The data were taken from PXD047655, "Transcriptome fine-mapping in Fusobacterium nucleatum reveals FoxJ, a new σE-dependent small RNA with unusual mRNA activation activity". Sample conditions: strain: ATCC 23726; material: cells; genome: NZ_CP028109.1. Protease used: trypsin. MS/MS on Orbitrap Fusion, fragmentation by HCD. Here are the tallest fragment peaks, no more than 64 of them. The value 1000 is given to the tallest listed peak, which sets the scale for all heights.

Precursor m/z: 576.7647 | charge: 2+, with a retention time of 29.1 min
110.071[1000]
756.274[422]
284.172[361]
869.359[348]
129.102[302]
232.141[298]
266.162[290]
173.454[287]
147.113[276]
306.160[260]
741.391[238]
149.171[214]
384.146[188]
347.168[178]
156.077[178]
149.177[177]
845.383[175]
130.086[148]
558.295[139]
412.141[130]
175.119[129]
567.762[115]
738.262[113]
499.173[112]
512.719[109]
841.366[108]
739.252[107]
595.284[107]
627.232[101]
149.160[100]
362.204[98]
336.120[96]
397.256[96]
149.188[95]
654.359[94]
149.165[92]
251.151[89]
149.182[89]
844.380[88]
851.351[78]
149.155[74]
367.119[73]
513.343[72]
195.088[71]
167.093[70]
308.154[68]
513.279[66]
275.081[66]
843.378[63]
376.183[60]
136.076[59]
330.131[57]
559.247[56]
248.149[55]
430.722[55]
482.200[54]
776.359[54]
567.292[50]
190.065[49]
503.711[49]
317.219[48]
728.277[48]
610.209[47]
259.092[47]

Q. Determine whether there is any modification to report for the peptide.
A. Yes. The peptide carries the following: carbamidomethylation on C1.

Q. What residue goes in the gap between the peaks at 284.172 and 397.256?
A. The gap amounts to 113.084; the matching residue is leucine or isoleucine (L/I) at residue mass 113.084.

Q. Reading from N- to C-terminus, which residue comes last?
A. K (lysine).

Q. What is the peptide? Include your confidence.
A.
- C[+57.0215]GGHSGAEIHK - near certain

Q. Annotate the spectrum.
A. H immonium (110.071), b8 (756.274), y2 (284.172), b9 (869.359), y1-H2O (129.102), y2-H2O (266.162), y1 (147.113), y7 (741.391), a4 (384.146), y1-NH3 (130.086), b4 (412.141), parent-H2O++ (567.762), b8-H2O (738.262), b5 (499.173), a9 (841.366), b7 (627.232), y3 (397.256), y6 (654.359), int. IH (251.151), b9-H2O (851.351), int. GH (195.088), int. GH-CO (167.093), b3 (275.081), y8-H2O++ (430.722), a2 (190.065), b10++ (503.711), a8 (728.277)

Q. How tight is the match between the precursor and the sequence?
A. Theory gives m/z 576.7644; the error is then +0.6 ppm.

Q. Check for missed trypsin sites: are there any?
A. None present.

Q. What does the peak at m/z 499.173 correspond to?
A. At m/z 499.173: b5, corresponding to the first 5 residues (CGGHS), charge 1+.